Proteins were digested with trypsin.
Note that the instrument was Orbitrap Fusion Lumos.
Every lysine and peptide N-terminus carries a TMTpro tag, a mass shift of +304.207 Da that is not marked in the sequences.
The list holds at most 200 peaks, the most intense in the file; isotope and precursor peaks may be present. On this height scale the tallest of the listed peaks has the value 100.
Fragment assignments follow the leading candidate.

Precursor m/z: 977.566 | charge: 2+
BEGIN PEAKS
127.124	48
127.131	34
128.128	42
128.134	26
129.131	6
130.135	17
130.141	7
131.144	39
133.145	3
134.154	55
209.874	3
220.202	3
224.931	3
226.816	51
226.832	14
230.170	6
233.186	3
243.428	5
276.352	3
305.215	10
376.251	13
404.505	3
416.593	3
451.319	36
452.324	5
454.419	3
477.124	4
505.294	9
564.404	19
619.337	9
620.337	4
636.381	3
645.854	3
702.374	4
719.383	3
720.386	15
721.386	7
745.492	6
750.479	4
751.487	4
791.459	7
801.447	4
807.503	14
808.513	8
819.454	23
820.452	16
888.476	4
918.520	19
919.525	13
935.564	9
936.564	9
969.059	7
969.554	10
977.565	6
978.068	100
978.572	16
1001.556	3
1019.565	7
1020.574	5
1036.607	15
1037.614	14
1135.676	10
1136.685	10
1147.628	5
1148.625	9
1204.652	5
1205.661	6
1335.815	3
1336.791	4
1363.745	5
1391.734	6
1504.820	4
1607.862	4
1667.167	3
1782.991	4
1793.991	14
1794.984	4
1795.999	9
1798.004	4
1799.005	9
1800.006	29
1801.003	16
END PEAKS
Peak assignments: 451.319 is y1 | 564.404 is y2 | 750.479 is y3 | 807.503 is y4 | 935.564 is y6 | 1036.607 is y7 | 1135.676 is y8 | 376.251 is b1 | 505.294 is b2 | 619.337 is b3 | 720.386 is b4 | 819.454 is b5 | 918.520 is b6 | 1019.565 is b7 | 1147.628 is b9 | 1204.652 is b10 | 702.374 is b4-H2O | 801.447 is b5-H2O | 1001.556 is b7-H2O | 791.459 is a5 | 969.059 is precursor-NH3²⁺ | 977.565 is precursor²⁺ | 305.215 is tag ion | 127.124 is reporter | 127.131 is reporter | 128.128 is reporter | 128.134 is reporter | 129.131 is reporter | 130.135 is reporter | 130.141 is reporter | 131.144 is reporter | 133.145 is reporter | 134.154 is reporter | 452.324 is y1 M+1 | 620.337 is b3 M+1 | 721.386 is b4 M+1 | 808.513 is y4 M+1 | 820.452 is b5 M+1 | 919.525 is b6 M+1 | 936.564 is y6 M+1 | 969.554 is precursor-NH3²⁺ M+1 | 1020.574 is b7 M+1 | 1037.614 is y7 M+1 | 1136.685 is y8 M+1 | 1205.661 is b10 M+1
Peptide: AENTVVTGAGWLK (confidence 99%)
Mods: only the fixed ones
Bonds covered: 11 of 12
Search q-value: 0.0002
Observed mass: 1953.117 Da
Order not fixed by the main ion series: G8-A9